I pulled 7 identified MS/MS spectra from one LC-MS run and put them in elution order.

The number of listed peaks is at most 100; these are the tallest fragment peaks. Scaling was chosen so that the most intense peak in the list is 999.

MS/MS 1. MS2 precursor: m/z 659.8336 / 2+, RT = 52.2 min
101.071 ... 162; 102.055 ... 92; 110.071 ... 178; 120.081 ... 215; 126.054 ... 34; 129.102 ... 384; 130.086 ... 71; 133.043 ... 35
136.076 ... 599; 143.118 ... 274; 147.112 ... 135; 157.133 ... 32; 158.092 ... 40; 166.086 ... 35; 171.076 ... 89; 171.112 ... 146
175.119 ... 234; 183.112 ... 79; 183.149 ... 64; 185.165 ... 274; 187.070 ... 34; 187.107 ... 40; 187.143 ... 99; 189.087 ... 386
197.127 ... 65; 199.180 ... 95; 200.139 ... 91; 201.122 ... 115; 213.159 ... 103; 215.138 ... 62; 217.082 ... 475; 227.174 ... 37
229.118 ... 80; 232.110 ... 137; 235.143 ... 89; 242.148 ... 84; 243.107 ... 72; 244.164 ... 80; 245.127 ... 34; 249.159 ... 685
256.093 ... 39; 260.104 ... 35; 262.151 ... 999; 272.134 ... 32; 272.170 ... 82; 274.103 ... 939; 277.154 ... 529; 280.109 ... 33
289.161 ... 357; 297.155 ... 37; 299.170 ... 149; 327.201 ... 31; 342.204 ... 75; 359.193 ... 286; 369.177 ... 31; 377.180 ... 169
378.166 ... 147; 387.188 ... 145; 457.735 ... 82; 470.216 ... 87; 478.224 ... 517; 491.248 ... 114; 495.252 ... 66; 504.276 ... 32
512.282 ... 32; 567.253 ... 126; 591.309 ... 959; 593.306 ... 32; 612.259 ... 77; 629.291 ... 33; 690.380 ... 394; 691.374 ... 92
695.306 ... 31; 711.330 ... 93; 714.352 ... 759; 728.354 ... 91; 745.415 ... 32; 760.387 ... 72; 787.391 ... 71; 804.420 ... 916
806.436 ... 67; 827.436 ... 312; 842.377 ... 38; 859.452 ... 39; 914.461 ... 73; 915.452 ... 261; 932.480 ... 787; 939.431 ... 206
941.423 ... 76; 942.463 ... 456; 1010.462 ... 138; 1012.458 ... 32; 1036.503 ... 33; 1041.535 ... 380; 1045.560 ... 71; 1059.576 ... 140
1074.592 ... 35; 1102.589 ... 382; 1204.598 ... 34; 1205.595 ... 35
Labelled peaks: 101.07 [imm(Q)], 102.06 [imm(E)], 143.12 [internal GL-CO], 158.09 [y1-NH3], 171.11 [internal GL], 175.12 [y1], 185.17 [internal VL-CO], 187.07 [internal EG], 187.14 [internal LT-CO], 189.09 [a2], 197.13 [internal LT-H2O], 213.16 [internal VL], 215.14 [internal LT], 217.08 [b2], 242.15 [internal LQ], 243.11 [internal QN], 245.13 [y2-NH3], 256.09 [b3-H2O], 262.15 [y2], 274.10 [b3], 299.17 [internal GLQ], 327.20 [internal NVL], 359.19 [a4], 369.18 [b4-H2O], 377.18 [y3], 387.19 [b4], 457.74 [y8-H2O^2], 478.22 [y4], 591.31 [y5], 612.26 [b6-NH3], 629.29 [b6], 690.38 [y6], 711.33 [b7-NH3], 728.35 [b7], 787.39 [y7-NH3], 804.42 [y7], 914.46 [y8-H2O], 915.45 [y8-NH3], 932.48 [y8], 1045.56 [y9], 1102.59 [y10]
Likeliest peptide: SEGLQNVLTDSR, 0.99
Probably mixed in: IYVDLPNEQAR/2 at m/z 659.34, with 277.15 [b2], 491.25 [b4], 714.35 [y6], 827.44 [y7], 942.46 [y8], 1041.54 [y9], 1204.60 [y10]

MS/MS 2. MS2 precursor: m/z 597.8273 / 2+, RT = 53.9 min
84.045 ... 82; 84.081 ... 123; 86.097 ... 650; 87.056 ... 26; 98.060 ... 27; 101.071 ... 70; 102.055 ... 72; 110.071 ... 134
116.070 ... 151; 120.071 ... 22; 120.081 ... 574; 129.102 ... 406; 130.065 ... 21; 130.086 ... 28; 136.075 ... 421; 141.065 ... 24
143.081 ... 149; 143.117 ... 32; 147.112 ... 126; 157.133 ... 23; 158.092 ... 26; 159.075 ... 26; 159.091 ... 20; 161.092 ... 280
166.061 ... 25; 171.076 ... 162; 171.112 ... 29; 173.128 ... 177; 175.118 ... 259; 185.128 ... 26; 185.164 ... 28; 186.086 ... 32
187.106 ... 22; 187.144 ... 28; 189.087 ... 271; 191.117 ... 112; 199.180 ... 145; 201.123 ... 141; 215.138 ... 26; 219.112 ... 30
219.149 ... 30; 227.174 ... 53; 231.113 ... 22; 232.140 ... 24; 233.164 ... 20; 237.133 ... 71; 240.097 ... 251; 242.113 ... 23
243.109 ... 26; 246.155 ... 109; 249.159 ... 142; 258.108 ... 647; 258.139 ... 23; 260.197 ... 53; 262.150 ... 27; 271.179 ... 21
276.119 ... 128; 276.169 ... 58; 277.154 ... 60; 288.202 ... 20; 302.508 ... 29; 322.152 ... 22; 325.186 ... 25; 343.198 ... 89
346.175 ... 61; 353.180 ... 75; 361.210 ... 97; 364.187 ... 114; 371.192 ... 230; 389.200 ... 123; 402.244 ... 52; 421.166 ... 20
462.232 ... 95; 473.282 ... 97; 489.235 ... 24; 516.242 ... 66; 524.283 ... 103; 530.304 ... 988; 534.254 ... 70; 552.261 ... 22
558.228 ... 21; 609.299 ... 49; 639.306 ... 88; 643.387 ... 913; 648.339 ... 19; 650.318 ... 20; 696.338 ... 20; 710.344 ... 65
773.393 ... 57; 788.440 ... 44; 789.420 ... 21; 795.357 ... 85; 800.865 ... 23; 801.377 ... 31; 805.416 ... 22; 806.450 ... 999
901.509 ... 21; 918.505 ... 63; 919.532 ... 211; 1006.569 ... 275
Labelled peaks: 86.10 [imm(L/I)], 87.06 [imm(N)], 136.08 [imm(Y)], 143.12 [internal IG-CO], 158.09 [y1-NH3], 161.09 [a2], 171.08 [b2-H2O], 171.11 [internal IG], 173.13 [internal SL-CO], 175.12 [y1], 186.09 [internal AN], 189.09 [b2], 201.12 [internal SL], 243.11 [internal GAN], 249.16 [internal LY-CO], 258.11 [b3-H2O], 271.18 [y2-NH3], 276.12 [b3], 277.15 [internal LY], 288.20 [y2], 346.18 [internal SLY-H2O], 361.21 [a4], 364.19 [internal SLY], 371.19 [b4-H2O], 389.20 [b4], 402.24 [y3], 473.28 [y4], 530.30 [y5], 534.25 [b5-H2O], 552.26 [b5], 643.39 [y6], 789.42 [y7-NH3], 806.45 [y7], 919.53 [y8], 1006.57 [y9]
Likeliest peptide: STSLYIGANLR, 0.99

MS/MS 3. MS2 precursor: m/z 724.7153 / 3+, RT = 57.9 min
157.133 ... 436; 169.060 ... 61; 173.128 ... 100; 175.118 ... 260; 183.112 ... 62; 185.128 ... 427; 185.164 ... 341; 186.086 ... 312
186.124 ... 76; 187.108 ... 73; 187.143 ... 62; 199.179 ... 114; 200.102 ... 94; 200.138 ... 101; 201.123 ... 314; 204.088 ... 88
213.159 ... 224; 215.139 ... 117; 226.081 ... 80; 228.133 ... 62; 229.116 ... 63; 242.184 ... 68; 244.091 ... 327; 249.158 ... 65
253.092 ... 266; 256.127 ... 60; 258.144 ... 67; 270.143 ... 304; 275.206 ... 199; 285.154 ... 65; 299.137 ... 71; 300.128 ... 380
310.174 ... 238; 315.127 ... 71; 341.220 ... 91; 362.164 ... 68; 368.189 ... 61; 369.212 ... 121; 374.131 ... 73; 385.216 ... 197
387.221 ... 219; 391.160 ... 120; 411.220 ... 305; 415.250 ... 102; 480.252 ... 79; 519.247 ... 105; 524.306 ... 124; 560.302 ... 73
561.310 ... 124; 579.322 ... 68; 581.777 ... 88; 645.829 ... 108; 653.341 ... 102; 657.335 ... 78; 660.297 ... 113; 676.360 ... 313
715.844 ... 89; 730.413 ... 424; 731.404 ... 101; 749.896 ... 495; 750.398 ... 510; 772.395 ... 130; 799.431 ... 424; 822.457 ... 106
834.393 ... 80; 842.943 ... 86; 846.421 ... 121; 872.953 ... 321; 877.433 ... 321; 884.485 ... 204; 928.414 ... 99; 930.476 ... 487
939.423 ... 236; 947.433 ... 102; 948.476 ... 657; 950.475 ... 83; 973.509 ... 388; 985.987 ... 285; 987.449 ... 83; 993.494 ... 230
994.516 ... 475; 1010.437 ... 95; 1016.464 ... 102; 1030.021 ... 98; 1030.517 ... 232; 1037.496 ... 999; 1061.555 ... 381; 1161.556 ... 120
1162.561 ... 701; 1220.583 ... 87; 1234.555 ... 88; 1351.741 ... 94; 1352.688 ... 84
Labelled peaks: 157.13 [a2], 185.13 [b2], 275.21 [y2], 315.13 [internal AQD], 391.16 [internal QDF], 676.36 [y12^2], 749.90 [y13^2], 750.40 [y13^2 13C], 799.43 [y14^2], 822.46 [y7], 872.95 [y15^2], 930.48 [y16^2], 985.99 [y17-NH3^2], 994.52 [y17^2], 1030.02 [y18^2], 1030.52 [y18^2 13C]
Likeliest peptide: LAQDFVFGETNKSEAFLKK, 0.99

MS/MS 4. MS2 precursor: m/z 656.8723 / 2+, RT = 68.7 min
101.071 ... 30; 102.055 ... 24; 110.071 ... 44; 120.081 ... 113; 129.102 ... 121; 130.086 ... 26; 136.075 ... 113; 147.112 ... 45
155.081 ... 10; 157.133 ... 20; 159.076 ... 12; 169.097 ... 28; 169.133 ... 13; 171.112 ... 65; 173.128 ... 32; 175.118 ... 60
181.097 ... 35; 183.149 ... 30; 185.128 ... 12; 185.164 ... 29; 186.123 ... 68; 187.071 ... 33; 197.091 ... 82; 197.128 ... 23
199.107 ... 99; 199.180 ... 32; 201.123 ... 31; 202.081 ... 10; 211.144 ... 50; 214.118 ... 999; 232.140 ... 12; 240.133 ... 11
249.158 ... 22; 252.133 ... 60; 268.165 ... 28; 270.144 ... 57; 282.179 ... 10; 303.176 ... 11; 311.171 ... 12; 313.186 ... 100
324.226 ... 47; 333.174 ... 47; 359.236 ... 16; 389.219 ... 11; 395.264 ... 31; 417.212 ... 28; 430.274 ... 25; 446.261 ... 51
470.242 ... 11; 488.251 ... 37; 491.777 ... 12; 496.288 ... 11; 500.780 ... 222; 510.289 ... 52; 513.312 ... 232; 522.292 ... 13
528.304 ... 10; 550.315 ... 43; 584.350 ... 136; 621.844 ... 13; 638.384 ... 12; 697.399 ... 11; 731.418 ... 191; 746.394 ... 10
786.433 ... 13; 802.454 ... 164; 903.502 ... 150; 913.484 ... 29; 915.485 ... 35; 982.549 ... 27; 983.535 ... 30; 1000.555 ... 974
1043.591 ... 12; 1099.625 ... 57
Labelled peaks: 120.08 [imm(F)], 157.13 [internal LA-CO], 169.10 [internal AP], 169.13 [internal VP-CO], 171.11 [internal PT-CO], 175.12 [y1], 181.10 [internal PT-H2O], 183.15 [internal PL-CO], 185.13 [internal LA], 186.12 [a2], 197.09 [b2-NH3], 197.13 [internal VP], 199.11 [internal PT], 211.14 [internal PL], 214.12 [b2], 232.14 [y2], 252.13 [internal PTA-H2O], 270.14 [internal PTA], 282.18 [internal APL], 303.18 [y3], 311.17 [internal NVP], 313.19 [b3], 417.21 [internal PTAF], 488.25 [internal PTAFA], 491.78 [y10-H2O^2], 496.29 [y5-NH3], 500.78 [y10^2], 513.31 [y5], 550.32 [y11^2], 584.35 [y6], 731.42 [y7], 802.45 [y8], 903.50 [y9], 982.55 [y10-H2O], 983.54 [y10-NH3], 1000.56 [y10], 1099.63 [y11]
Likeliest peptide: VNVPTAFAPLAGR, 0.99

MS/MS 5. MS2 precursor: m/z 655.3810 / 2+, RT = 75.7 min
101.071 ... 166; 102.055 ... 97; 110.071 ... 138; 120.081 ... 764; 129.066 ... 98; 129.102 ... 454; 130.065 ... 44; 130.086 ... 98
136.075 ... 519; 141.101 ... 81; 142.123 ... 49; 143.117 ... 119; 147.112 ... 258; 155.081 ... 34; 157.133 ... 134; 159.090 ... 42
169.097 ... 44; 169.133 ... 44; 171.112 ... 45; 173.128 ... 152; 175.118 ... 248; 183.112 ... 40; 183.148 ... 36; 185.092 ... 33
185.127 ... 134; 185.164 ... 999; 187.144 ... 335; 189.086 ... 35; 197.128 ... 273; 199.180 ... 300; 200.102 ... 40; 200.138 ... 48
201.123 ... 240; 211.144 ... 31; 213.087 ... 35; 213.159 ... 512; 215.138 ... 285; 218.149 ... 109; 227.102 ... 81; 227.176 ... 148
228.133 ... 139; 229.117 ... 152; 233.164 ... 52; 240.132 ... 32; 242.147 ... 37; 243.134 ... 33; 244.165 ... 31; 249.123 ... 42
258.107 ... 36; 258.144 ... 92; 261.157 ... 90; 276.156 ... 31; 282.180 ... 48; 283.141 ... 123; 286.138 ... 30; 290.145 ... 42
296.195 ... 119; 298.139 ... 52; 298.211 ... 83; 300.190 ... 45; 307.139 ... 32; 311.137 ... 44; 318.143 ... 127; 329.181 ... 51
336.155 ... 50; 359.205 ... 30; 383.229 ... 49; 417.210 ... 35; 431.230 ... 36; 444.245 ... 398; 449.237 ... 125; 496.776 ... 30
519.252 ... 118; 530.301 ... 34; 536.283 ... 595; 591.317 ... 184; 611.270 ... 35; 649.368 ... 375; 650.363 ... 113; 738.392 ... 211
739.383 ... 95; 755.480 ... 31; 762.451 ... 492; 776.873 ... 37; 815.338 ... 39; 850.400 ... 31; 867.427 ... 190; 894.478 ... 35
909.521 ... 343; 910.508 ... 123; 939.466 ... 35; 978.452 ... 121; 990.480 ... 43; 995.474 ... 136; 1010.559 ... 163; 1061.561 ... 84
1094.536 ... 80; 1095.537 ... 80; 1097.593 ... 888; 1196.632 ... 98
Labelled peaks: 120.08 [imm(F)], 136.08 [imm(Y)], 175.12 [y1], 183.15 [internal IP-CO], 185.16 [a2], 189.09 [internal ST], 199.18 [internal II-CO], 211.14 [internal IP], 213.16 [b2], 227.18 [internal II], 233.16 [internal FI-CO], 249.12 [internal TF], 261.16 [internal FI], 282.18 [b3-H2O], 300.19 [b3], 318.14 [internal STF-H2O], 336.16 [internal STF], 383.23 [b4-H2O], 449.24 [internal STFI], 496.78 [y8-H2O^2], 519.25 [y4-NH3], 530.30 [b5-H2O], 536.28 [y4], 649.37 [y5], 762.45 [y6], 909.52 [y7], 1010.56 [y8], 1097.59 [y9]
Likeliest peptide: IVSTFIIPYTR, 0.99

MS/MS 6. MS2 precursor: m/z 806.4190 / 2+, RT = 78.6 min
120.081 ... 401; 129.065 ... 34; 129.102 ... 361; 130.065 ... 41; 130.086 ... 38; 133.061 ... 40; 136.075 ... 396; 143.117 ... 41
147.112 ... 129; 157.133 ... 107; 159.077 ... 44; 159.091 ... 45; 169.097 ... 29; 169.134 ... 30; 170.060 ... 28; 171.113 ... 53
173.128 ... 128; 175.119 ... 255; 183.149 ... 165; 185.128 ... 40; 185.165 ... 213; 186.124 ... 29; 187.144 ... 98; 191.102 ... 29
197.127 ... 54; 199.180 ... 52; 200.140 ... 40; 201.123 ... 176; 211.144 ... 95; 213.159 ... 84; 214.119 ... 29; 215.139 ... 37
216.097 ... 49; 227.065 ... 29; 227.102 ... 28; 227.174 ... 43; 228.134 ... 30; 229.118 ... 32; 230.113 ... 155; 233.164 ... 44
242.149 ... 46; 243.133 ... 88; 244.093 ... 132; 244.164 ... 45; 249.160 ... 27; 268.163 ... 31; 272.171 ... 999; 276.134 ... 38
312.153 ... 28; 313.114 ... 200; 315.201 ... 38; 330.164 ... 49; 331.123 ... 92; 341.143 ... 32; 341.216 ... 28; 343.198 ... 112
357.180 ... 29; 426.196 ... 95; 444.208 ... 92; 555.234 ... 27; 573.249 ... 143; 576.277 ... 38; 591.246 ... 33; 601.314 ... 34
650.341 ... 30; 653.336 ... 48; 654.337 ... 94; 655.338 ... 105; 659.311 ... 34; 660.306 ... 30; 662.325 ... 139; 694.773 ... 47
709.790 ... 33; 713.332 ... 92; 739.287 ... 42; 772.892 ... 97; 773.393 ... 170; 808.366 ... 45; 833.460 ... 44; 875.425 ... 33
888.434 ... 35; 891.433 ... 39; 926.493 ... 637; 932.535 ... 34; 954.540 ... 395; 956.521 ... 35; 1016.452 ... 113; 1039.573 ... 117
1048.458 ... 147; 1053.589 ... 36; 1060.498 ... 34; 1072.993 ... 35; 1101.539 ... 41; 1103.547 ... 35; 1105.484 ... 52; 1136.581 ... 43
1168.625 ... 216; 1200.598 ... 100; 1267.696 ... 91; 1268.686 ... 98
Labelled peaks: 175.12 [y1], 216.10 [a2], 227.07 [b2-NH3], 244.09 [b2], 272.17 [y2], 312.15 [internal SLE-H2O], 313.11 [b3-H2O], 330.16 [internal SLE], 331.12 [b3], 426.20 [b4-H2O], 444.21 [b4], 555.23 [b5-H2O], 573.25 [b5], 926.49 [y8], 1039.57 [y9], 1168.63 [y10]
Likeliest peptide: DQSLEIPVETLDPR, 0.99

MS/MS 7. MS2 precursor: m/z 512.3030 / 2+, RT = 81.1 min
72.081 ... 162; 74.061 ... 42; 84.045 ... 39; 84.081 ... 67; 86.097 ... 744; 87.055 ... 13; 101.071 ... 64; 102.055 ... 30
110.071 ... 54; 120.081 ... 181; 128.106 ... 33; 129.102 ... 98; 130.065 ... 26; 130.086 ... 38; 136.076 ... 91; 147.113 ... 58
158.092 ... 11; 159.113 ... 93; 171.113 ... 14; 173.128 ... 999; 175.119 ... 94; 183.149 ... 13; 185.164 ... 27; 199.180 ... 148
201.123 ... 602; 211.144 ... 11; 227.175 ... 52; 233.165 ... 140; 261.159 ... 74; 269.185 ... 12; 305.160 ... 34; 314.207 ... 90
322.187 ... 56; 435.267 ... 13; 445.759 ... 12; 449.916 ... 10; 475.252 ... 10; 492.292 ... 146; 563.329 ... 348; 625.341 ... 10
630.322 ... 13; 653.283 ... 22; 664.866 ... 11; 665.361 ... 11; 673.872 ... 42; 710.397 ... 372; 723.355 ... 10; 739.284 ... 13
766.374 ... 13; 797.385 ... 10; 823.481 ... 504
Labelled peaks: 72.08 [imm(V)], 74.06 [a1], 86.10 [imm(L/I)], 120.08 [imm(F)], 158.09 [y1-NH3], 171.11 [internal GI], 173.13 [a2], 175.12 [y1], 201.12 [b2], 233.17 [internal LF-CO], 261.16 [internal LF], 305.16 [y2-NH3], 314.21 [b3], 322.19 [y2], 435.27 [y3], 492.29 [y4], 563.33 [y5], 710.40 [y6], 823.48 [y7]
Likeliest peptide: TVLFAGIFR, 0.99

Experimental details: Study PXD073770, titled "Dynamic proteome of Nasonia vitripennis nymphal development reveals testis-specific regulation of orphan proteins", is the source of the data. The sample is from Nasonia vitripennis. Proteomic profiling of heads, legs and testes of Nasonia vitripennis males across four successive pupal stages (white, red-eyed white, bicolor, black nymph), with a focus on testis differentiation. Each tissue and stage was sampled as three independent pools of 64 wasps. Proteins were digested with trypsin. Analysis was carried out on Q Exactive HF.